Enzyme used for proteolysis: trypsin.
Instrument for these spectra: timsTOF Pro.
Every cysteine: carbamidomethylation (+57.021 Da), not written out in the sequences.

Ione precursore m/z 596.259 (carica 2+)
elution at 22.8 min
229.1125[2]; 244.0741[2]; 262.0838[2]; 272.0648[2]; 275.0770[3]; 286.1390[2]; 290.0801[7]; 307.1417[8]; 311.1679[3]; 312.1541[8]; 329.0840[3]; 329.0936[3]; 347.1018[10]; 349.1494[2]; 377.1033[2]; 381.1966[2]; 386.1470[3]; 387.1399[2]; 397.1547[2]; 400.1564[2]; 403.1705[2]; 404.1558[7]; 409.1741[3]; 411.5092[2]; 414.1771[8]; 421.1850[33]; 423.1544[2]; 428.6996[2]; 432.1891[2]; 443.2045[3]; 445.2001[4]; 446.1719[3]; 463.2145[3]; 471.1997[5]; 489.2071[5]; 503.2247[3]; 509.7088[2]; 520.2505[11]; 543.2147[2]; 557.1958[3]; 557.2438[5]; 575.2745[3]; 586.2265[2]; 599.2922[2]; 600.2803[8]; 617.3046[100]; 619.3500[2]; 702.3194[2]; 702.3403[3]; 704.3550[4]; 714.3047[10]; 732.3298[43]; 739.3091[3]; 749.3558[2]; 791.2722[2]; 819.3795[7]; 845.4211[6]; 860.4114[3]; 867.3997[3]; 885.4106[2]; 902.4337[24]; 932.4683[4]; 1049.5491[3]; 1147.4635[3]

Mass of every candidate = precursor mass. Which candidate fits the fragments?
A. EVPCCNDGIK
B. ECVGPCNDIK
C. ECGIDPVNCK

The answer is C.

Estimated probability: 0.99
Explained peaks: 262.0838 -> a2+ | 272.0648 -> b2-H2O+ | 275.0770 -> NC internal | 286.1390 -> GID internal | 290.0801 -> b2+ | 307.1417 -> y2+ | 311.1679 -> PVN internal | 312.1541 -> DPV internal | 329.0936 -> b3-H2O+ | 347.1018 -> b3+ | 403.1705 -> y3-H2O+ | 404.1558 -> y3-NH3+ | 421.1850 -> y3+ | 443.2045 -> y8-NH3++ | 446.1719 -> CGID internal | 471.1997 -> PVNC internal | 503.2247 -> y4-NH3+ | 520.2505 -> y4+ | 557.1958 -> b5-H2O+ | 600.2803 -> y5-NH3+ | 617.3046 -> y5+ | 732.3298 -> y6+ | 845.4211 -> y7+ | 885.4106 -> y8-NH3+ | 902.4337 -> y8+